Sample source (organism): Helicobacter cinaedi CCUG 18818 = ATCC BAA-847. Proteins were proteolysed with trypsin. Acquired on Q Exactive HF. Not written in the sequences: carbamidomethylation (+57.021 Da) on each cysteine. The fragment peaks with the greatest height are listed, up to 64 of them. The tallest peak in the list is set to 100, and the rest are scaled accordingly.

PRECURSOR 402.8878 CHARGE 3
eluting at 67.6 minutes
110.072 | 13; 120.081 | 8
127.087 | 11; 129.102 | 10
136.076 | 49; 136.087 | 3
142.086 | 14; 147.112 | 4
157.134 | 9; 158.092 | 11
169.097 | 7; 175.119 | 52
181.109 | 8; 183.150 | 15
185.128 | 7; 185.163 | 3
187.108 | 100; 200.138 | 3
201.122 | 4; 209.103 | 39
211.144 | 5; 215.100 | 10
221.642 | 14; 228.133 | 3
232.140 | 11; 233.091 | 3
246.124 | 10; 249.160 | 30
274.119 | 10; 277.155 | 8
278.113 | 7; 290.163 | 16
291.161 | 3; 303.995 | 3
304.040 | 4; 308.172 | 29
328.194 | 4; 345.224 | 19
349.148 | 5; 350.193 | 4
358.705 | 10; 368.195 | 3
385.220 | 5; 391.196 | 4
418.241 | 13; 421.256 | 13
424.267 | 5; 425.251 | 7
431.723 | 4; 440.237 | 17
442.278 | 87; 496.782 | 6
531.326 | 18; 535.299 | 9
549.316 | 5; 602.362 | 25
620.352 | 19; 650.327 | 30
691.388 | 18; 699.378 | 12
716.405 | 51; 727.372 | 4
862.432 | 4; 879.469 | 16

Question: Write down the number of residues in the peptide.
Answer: Length: 10 residues.

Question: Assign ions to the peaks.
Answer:
175.119: y1 +R
418.241: y3 +KD
531.326: y4 +L
602.362: y5 +A
716.405: y6 +N
358.705: y6++
879.469: y7 +Y
440.237: y7++
496.782: y8++ +L
215.100: b2 +DV
158.092: y1-NH3
699.378: y6-NH3
350.193: y6-NH3++
431.723: y7-NH3++
187.108: a2
157.134: AL-CO internal
185.128: AL internal
249.160: LY-CO internal
277.155: LY internal
278.113: YN internal
349.148: YNA internal
391.196: LYN internal
136.076: immonium Y

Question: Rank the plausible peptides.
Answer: DVLYNALKDR
Assignment confidence: very strong, 99%
Other possibilities: none
Looks chimeric with: HAVINDLPLGR, 3+, precursor 402.23. Ions: b2 209.103, y2 232.140, b3 308.172, y3 345.224, b4 421.256, y4 442.278, b5 535.299, b6 650.327